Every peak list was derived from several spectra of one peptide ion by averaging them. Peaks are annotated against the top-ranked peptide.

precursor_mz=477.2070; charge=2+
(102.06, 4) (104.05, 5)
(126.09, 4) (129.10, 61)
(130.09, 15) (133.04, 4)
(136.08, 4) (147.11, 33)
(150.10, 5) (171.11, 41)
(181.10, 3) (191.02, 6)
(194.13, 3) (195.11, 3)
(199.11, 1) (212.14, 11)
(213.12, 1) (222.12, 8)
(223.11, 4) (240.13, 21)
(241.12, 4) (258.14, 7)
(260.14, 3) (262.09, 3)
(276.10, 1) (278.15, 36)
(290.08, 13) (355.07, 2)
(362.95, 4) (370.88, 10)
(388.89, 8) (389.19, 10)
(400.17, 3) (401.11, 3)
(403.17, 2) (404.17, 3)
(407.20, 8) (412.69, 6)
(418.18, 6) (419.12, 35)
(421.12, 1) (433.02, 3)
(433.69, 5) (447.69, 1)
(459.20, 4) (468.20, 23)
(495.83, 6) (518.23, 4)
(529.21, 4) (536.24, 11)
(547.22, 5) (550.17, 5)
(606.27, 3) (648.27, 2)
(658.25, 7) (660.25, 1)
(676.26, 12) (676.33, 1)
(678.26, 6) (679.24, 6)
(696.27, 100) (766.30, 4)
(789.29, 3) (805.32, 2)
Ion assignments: 147.11 y1, 278.15 y2, 407.20 y3, 536.24 y4, 696.27 y5, 412.69 y6++, 258.14 b2, 418.18 b3, 547.22 b4, 676.26 b5, 129.10 y1-H2O, 130.09 y1-NH3, 260.14 y2-H2O, 389.19 y3-H2O, 518.23 y4-H2O, 678.26 y5-H2O, 679.24 y5-NH3, 404.17 y6-NH3++, 240.13 b2-H2O, 241.12 b2-NH3, 400.17 b3-H2O, 529.21 b4-H2O, 658.25 b5-H2O, 789.29 b6-H2O, 102.06 a1, 648.27 a5, 468.20 precursor-H2O++, 262.09 internal-C(cam)E-CO, 290.08 internal-C(cam)E, 401.11 internal-C(cam)EE-H2O, 419.12 internal-C(cam)EE, 550.17 internal-C(cam)EEM, 104.05 immonium M, 133.04 immonium C(cam)
Best candidate: (ac)-SKC(cam)EEMK
Confidence in the match: secure
Lower-ranked matches: -
PTMs: acetylation on the N-terminus and carbamidomethylation on C3 | Molecular formula: C37H64N10O15S2 | Share of listed intensity explained: 75% | Bonds covered: 6 of 6 | Residues the ladder does not order: none

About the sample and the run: Source organism: Homo sapiens. The fragments were produced by HCD.